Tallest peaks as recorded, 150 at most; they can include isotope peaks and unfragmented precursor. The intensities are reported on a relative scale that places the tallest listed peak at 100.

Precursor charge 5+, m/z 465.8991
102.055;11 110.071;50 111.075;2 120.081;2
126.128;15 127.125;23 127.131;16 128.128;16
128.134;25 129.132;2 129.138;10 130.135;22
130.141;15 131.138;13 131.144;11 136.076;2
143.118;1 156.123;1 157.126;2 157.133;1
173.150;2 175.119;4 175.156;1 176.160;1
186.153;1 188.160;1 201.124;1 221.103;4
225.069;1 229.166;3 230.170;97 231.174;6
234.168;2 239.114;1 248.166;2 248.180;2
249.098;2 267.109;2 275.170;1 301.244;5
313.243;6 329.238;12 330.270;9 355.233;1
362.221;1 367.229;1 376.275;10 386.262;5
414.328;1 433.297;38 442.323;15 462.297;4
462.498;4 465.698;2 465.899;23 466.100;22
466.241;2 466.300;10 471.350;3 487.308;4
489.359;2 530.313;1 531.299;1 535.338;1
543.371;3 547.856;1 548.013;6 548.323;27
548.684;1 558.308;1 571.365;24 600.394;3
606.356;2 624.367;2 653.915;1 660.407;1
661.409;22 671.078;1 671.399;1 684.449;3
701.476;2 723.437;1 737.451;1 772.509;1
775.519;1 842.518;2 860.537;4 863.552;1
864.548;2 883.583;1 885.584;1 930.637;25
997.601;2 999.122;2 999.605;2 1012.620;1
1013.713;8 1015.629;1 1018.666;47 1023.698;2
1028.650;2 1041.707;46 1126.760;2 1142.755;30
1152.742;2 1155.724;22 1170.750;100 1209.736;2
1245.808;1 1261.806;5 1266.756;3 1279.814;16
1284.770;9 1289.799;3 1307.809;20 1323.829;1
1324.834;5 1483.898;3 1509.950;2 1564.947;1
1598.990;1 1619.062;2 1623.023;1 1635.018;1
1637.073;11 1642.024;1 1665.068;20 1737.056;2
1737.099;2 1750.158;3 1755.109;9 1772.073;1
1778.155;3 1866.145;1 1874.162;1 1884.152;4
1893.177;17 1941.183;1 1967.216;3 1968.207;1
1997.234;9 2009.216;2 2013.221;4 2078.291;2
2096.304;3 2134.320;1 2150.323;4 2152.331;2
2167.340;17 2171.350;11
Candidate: [+229.1629]-VLELK[+229.1629]EHK[+229.1629]LDGK[+229.1629]
Certainty: 99%
Alternative assignments: none close
Mods: a TMT 6/10/11-plex tag on the N-terminus, a TMT 6/10/11-plex tag on K5, a TMT 6/10/11-plex tag on K8 and a TMT 6/10/11-plex tag on K12; Mass error: -0.5 ppm; Share of listed intensity explained: 83%; Backbone bonds with an ion: 11 of 11; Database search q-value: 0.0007; Protein: Heterogeneous nuclear ribonucleoprotein D-like (HNRNPDL, O14979); Protein's organism: Homo sapiens; Stretches of unproven order: none
Matched peaks: 102.055 -> E immonium; 110.071 -> H immonium; 111.075 -> H immonium M+1; 126.128 -> tag reporter; 127.125 -> tag reporter; 127.131 -> tag reporter; 128.128 -> tag reporter; 128.134 -> tag reporter; 129.132 -> tag reporter; 129.138 -> tag reporter; 130.135 -> tag reporter; 130.141 -> tag reporter; 131.138 -> tag reporter; 131.144 -> tag reporter; 230.170 -> tag ion; 231.174 -> tag ion M+1; 239.114 -> int EH-CO; 249.098 -> int EH-H2O; 267.109 -> int EH; 301.244 -> a1; 329.238 -> b1; 376.275 -> y1; 414.328 -> a2; 433.297 -> y2; 442.323 -> b2; 462.297 -> p-H2O^5; 462.498 -> p-NH3^5; 465.899 -> p^5; 466.100 -> p^5 M+1; 466.300 -> p^5 M+2; 471.350 -> int LK[+229.1629]; 487.308 -> int K[+229.1629]E; 530.313 -> y3-H2O; 531.299 -> y3-NH3; 543.371 -> a3; 548.013 -> y8+++; 548.323 -> y3; 571.365 -> b3; 600.394 -> int ELK[+229.1629]; 606.356 -> int K[+229.1629]EH-H2O; 624.367 -> int K[+229.1629]EH; 661.409 -> y4; 684.449 -> b4; 723.437 -> int HK[+229.1629]LD; 737.451 -> int LK[+229.1629]EH; 999.122 -> y11++; 1013.713 -> a5; 1018.666 -> y5; 1023.698 -> b5-H2O; 1041.707 -> b5; 1142.755 -> a6; 1152.742 -> b6-H2O; 1155.724 -> y6; 1170.750 -> b6; 1266.756 -> y7-H2O; 1279.814 -> a7; 1284.770 -> y7; 1289.799 -> b7-H2O; 1307.809 -> b7; 1637.073 -> a8; 1642.024 -> y8; 1665.068 -> b8; 1737.099 -> y9-H2O; 1750.158 -> a9; 1755.109 -> y9; 1778.155 -> b9; 1866.145 -> y10-H2O; 1884.152 -> y10; 1893.177 -> b10; 1997.234 -> y11

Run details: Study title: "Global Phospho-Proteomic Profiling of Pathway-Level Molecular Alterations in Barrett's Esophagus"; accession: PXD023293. The sample was prepared from Homo sapiens. The sample: material: esophageal biopsy; multiplexed: Barrett's esophagus, paired adjacent normal and non-Barrett's control biopsies. Enzymatic digestion was performed using trypsin. The data come from Q Exactive HF-X. Multiply charged fragments may be listed at their singly charged m/z, since the data were charge-deconvoluted.